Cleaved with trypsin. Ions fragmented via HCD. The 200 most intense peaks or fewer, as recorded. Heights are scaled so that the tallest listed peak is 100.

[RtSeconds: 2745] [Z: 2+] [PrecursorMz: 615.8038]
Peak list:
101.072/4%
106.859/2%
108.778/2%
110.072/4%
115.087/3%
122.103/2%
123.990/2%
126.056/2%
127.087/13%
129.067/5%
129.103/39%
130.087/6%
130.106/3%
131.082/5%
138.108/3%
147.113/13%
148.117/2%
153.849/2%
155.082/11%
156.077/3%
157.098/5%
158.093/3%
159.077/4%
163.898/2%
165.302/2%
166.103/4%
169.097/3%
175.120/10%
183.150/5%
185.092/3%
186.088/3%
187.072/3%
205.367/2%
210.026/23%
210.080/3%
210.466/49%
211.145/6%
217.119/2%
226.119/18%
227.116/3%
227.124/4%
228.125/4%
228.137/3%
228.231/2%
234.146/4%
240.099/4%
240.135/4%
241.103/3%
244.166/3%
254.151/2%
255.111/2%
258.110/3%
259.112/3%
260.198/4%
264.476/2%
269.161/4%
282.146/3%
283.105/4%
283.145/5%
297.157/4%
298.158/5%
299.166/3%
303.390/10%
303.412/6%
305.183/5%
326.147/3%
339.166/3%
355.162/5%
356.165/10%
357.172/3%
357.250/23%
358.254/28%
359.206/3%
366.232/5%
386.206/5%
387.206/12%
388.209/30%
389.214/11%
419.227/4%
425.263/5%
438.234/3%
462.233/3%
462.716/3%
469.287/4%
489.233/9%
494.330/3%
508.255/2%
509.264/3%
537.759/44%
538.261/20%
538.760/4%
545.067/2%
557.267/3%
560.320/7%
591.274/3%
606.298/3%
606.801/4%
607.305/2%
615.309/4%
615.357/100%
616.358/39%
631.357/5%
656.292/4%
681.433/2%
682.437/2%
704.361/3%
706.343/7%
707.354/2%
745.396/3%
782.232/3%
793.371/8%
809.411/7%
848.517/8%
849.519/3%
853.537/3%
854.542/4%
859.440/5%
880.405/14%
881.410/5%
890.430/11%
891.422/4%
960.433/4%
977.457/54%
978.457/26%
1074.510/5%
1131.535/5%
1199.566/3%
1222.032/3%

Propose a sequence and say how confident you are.
VGPPSSATDNASK
Est. probability: 0.99

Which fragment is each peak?
- y1, 147.113
- y2, 234.146
- y3, 305.183
- y4, 419.227
- y7, 706.343
- y8, 793.371
- y9, 880.405
- y10, 977.457
- y10²⁺, 489.233
- y11, 1074.510
- y11²⁺, 537.759
- y12, 1131.535
- b2, 157.098
- b3, 254.151
- b5, 438.234
- y1-NH3, 130.087
- y2-NH3, 217.119
- y10-NH3, 960.433
- y12-H2O²⁺, 557.267
- a2, 129.103
- parent-H2O²⁺, 606.801
- int PPS, 282.146
- int GPPS, 339.166
- a2 13C, 130.106
- y1 13C, 148.117
- y11²⁺ 13C, 538.261
- y11²⁺ 13C2, 538.760
- parent-H2O²⁺ 13C, 607.305
- y9 13C, 881.410
- y10 13C, 978.457

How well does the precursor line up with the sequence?
Theoretical m/z = 615.8017, thus error = +3.5 ppm.

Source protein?
FI01544p (Rab1, O18332), residues 176 to 188.

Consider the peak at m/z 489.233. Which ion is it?
The ion observed at m/z 489.233 is y10²⁺. It represents the last 10 residues (PSSATDNASK), charge 2+.